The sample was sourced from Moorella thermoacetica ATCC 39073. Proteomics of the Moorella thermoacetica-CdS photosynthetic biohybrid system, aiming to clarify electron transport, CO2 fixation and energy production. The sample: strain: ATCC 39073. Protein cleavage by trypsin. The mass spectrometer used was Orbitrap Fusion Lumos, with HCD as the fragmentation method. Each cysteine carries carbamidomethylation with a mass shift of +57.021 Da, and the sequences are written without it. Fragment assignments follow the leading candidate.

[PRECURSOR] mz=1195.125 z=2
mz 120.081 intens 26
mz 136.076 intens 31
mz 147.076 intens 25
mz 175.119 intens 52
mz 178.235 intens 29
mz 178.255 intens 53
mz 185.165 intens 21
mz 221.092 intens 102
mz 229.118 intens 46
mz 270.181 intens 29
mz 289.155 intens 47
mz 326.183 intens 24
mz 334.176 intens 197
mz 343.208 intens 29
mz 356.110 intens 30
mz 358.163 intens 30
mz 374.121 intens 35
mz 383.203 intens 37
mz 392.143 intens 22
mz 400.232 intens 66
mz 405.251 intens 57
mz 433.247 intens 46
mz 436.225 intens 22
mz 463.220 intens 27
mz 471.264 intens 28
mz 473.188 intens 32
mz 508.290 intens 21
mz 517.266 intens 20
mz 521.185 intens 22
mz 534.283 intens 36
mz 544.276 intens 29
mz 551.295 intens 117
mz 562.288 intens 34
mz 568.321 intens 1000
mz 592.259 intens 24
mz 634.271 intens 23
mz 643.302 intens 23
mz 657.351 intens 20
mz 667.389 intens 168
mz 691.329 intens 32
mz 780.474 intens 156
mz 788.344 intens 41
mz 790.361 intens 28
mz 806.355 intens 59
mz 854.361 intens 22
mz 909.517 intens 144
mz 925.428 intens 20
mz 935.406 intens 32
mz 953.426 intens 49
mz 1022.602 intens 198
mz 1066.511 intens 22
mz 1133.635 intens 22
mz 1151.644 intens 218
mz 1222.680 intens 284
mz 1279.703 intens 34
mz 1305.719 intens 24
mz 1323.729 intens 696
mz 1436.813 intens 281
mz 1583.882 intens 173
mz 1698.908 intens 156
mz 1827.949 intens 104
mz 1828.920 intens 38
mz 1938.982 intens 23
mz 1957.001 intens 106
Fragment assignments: 175.119 is y1 | 343.208 is y3 | 400.232 is y4 | 471.264 is y5 | 568.321 is y6 | 667.389 is y7 | 780.474 is y8 | 909.517 is y9 | 1022.602 is y10 | 1151.644 is y11 | 1222.680 is y12 | 1323.729 is y13 | 1436.813 is y14 | 1583.882 is y15 | 1698.908 is y16 | 1827.949 is y17 | 1957.001 is y18 | 221.092 is b2 | 334.176 is b3 | 433.247 is b4 | 562.288 is b5 | 691.329 is b6 | 806.355 is b7 | 953.426 is b8 | 1066.511 is b9 | 326.183 is y3-NH3 | 383.203 is y4-NH3 | 551.295 is y6-NH3 | 1133.635 is y11-H2O | 1305.719 is y13-H2O | 1938.982 is y18-H2O | 544.276 is b5-H2O | 788.344 is b7-H2O | 405.251 is a4 | 925.428 is a8 | 229.118 is VE internal | 270.181 is GLV internal | 356.110 is EED-H2O internal | 358.163 is VEE internal | 374.121 is EED internal | 392.143 is EDF internal | 473.188 is VEED internal | 521.185 is EEDF internal | 120.081 is imm F | 136.076 is imm Y
Likeliest peptide: YGLVEEDFITAELELVPAGPAR, probability 99%
Modifications: none | Chemical formula: C109H169N25O35 | Calculated mass: 2388.2213 Da | Bond coverage: 19 of 21 | Measured neutral mass: 2388.235 Da | Order not shown by the fragments: Y1-G2, P20-A21